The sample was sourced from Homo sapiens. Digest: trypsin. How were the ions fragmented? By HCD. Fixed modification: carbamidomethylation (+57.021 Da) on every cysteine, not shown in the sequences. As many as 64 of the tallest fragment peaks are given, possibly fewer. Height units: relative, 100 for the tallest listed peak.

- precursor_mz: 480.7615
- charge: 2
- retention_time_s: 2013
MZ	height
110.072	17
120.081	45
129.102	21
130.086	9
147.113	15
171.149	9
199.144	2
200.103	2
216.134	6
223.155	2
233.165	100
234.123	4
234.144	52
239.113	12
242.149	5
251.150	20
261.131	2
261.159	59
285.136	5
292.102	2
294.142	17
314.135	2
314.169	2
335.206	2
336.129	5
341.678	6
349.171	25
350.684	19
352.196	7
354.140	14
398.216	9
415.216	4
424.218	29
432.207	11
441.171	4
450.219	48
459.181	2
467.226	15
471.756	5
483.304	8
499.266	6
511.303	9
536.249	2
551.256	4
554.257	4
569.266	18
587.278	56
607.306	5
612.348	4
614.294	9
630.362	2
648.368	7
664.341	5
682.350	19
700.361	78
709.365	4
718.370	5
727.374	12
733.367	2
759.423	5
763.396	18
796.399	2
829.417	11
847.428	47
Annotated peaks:
* 147.113 = y1
* 234.144 = y2
* 349.171 = y3
* 450.219 = y4
* 587.278 = y5
* 294.142 = y5^2
* 700.361 = y6
* 350.684 = y6^2
* 847.428 = y7
* 424.218 = y7^2
* 261.159 = b2
* 511.303 = b4
* 612.348 = b5
* 727.374 = b6
* 129.102 = y1-H2O
* 130.086 = y1-NH3
* 216.134 = y2-H2O
* 432.207 = y4-H2O
* 569.266 = y5-H2O
* 285.136 = y5-H2O^2
* 682.350 = y6-H2O
* 341.678 = y6-H2O^2
* 829.417 = y7-H2O
* 415.216 = y7-H2O^2
* 709.365 = b6-H2O
* 796.399 = b7-H2O
* 233.165 = a2
* 483.304 = a4
* 471.756 = prec-H2O^2
* 223.155 = int(LH-CO)
* 239.113 = int(HT)
* 251.150 = int(LH)
* 336.129 = int(HTN[+0.9840]-H2O)
* 352.196 = int(LHT)
* 354.140 = int(HTN[+0.9840])
* 398.216 = int(FLH)
* 441.171 = int(HTN[+0.9840]S)
* 467.226 = int(LHTN[+0.9840])
* 499.266 = int(FLHT)
* 110.072 = immonium H
* 120.081 = immonium F
Sequence: IFLHTN[+0.9840]SK [99%]
Mods: deamidation on N6; Elemental formula: C44H69N11O13; Calculated mass: 959.5076 Da; Error: +0.8 ppm; Protein: Sorting nexin-11 (SNX11, Q9Y5W9); Taxon: Homo sapiens; Measured neutral mass: 959.508 Da; Stretches of unproven order: none